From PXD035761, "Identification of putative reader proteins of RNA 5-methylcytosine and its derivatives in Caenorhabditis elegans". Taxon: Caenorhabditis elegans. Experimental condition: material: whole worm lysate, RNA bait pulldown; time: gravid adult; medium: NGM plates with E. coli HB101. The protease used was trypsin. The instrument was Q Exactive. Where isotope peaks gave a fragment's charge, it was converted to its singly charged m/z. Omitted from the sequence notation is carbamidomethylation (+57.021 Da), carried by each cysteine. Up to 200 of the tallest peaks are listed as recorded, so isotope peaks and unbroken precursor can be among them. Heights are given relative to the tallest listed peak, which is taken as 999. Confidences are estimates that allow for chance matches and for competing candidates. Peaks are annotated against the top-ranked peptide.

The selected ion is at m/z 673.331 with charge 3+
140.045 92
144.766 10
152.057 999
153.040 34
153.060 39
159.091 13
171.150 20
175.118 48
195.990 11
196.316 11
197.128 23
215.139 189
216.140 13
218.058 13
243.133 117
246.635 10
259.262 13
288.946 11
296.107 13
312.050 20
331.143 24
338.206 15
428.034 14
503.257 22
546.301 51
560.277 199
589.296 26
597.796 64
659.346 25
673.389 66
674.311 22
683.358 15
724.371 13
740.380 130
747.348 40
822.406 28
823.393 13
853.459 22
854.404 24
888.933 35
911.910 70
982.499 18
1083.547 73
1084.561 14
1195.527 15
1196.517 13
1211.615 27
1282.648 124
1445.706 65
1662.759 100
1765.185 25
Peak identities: 175.118 is y1+, 546.301 is y5+, 683.358 is y6+, 740.380 is y7+, 853.459 is y8+, 982.499 is y9+, 1083.547 is y10+, 1211.615 is y11+, 1282.648 is y12+, 1445.706 is y13+, 1662.759 is y15+, 243.133 is b2+, 597.796 is y11-NH3++, 338.206 is b3-H2O+, 215.139 is a2+, 331.143 is int(IGC), 216.140 is a2+ isotope
First choice: EIIGCYAQTELGHGSNLR
How sure: confident, 99%
Calculated monoisotopic mass: 2016.9687 Da | Cleavages seen: 12 of 17 | Precursor neutral mass: 2016.971 Da | Residues the ladder does not order: E1-I2, G4-C5, G14-L17